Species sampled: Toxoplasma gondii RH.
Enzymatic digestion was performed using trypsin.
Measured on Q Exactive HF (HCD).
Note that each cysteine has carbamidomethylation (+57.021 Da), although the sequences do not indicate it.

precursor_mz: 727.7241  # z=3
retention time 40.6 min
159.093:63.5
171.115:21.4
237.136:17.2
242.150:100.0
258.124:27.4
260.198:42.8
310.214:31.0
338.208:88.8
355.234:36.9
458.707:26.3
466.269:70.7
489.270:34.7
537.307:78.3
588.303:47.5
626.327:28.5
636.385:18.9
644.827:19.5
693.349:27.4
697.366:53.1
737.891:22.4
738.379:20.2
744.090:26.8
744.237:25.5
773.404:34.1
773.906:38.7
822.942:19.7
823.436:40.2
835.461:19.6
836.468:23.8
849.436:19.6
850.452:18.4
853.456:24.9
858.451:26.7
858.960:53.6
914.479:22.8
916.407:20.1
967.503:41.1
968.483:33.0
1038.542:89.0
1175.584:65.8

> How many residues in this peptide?
Residues: 20.

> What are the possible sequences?
[Gln->pyro-Glu]-QLLQAVAWLHANGVAHNDLK
How sure: confident, 99%

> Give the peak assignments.
159.09  imm(W)
171.12  internal-AV
242.15  internal-LQ
258.12  internal-AW
260.20  y2
310.21  a3
338.21  b3
355.23  internal-LLQ
466.27  b4
489.27  y4
537.31  b5
588.30  y11^2+
626.33  y5
697.37  y6
737.89  y13^2+
773.40  y14^2+
773.91  y14^2+ isotope
822.94  y15^2+
853.46  y8
858.45  y16^2+
858.96  y16^2+ isotope
967.50  y9
1038.54  y10
1175.58  y11

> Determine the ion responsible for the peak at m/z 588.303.
That's y11^2+ at m/z 588.303, in other words the last 11 residues (HANGVAHNDLK), charge 2+.

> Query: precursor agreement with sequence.
The expected m/z is 727.7236, making the error +0.6 ppm.

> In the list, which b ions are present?
b3, b4 and b5.

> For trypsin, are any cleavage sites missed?
Zero missed sites.